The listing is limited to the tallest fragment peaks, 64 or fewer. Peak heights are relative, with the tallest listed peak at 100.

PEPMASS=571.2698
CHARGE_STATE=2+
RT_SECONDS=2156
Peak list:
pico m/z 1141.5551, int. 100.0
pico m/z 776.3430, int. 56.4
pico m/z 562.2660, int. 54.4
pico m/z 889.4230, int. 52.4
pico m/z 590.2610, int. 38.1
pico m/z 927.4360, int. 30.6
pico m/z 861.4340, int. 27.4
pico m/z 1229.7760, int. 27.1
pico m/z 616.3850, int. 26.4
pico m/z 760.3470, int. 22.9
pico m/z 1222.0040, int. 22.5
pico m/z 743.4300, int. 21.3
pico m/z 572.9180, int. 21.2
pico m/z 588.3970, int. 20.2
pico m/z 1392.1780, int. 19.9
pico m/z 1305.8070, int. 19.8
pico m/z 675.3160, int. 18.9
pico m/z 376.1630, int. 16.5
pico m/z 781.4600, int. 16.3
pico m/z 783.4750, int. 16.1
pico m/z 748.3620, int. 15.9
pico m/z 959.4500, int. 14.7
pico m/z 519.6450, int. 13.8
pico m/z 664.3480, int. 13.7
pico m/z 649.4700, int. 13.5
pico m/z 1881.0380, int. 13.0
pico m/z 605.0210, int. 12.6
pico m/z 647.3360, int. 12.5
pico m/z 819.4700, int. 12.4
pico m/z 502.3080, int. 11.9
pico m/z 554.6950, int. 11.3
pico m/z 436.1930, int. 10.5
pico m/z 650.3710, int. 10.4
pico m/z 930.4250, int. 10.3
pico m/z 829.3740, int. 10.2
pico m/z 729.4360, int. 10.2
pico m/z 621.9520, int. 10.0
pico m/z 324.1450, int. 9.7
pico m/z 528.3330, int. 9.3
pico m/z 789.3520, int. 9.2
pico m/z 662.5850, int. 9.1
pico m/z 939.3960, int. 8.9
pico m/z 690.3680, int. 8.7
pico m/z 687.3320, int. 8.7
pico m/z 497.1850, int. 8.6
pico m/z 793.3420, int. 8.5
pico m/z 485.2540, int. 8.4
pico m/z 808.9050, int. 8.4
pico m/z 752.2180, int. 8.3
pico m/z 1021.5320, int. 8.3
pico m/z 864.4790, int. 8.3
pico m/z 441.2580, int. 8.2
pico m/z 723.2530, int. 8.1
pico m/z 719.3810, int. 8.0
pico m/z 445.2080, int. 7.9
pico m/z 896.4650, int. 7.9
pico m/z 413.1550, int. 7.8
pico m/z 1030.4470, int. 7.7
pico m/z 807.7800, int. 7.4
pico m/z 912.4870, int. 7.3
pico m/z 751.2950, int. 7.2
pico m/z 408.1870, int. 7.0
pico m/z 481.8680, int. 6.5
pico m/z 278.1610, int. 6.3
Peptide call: DVTHHWISF - firm, 99%
PTMs: none | Chemical formula: C54H72N14O14 | Calculated mass: 1140.5352 Da | Backbone bonds with an ion: 4 of 8 | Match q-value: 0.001 | Organism: Homo sapiens | Precursor neutral mass: 1140.525 Da | Residues whose order the peaks leave open: D1-V2, T3-H5, S8-F9
Peaks accounted for: int. THH at 376.1630; b7++ at 445.2080; precursor-H2O++ at 562.2660; b5 at 590.2610; b6 at 776.3430; a7 at 861.4340; b7 at 889.4230; y7 at 927.4360

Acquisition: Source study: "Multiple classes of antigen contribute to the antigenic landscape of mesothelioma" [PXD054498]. The sample derives from Homo sapiens. Sample details: material: pleural effusion cells; clinical group: epithelioid malignant pleural mesothelioma; extract: HLA class I peptides (W6/32 immunoprecipitation). Sample preparation did not include digestion with a protease. Run on Bruker Daltonics timsTOF series.